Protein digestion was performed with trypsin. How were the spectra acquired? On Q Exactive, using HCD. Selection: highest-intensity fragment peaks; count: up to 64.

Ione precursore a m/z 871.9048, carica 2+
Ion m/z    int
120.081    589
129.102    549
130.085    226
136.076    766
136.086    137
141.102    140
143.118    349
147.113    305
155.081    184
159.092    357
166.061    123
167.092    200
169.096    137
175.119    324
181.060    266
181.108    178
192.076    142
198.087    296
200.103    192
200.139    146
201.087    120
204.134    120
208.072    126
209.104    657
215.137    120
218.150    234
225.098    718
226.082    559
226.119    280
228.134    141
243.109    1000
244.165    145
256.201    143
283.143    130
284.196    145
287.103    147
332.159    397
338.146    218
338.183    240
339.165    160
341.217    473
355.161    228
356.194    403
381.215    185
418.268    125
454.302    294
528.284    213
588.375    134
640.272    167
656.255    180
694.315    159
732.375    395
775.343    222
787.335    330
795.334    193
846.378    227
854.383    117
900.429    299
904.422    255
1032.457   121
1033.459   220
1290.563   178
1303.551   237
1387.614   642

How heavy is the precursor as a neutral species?
Multiplying (m/z − 1.00728) by 2 gives a neutral mass of 1741.795 Da.

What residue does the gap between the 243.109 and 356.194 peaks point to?
gap=113.085; residue=leucine or isoleucine (L/I); residue mass=113.084

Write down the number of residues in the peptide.
Length: 16 residues.

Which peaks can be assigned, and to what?
147.113 = y1; 218.150 = y2; 381.215 = y3; 528.284 = y4; 732.375 = y6; 904.422 = y8; 1033.459 = y9; 1290.563 = y12; 1387.614 = y13; 694.315 = y13²⁺; 243.109 = b2; 356.194 = b3; 129.102 = y1-H2O; 130.085 = y1-NH3; 200.139 = y2-H2O; 225.098 = b2-H2O; 226.082 = b2-NH3; 338.183 = b3-H2O; 339.165 = b3-NH3; 155.081 = PG internal; 201.087 = AE internal; 226.119 = PGA internal; 228.134 = NL internal; 355.161 = PGAE internal; 120.081 = F immonium; 136.076 = Y immonium

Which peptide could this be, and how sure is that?
QNLPGAEEGDGFFYAK 99%

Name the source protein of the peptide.
Ribosomal RNA small subunit methyltransferase B (rsmB, Q8XEE5), residues 410 to 425.

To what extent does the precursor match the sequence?
With a calculated m/z of 871.9047, the error comes to +0.2 ppm.

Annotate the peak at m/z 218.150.
m/z 218.150 is identified as y2, representing the last 2 residues (AK), charge 1+.

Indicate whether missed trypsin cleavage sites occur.
None.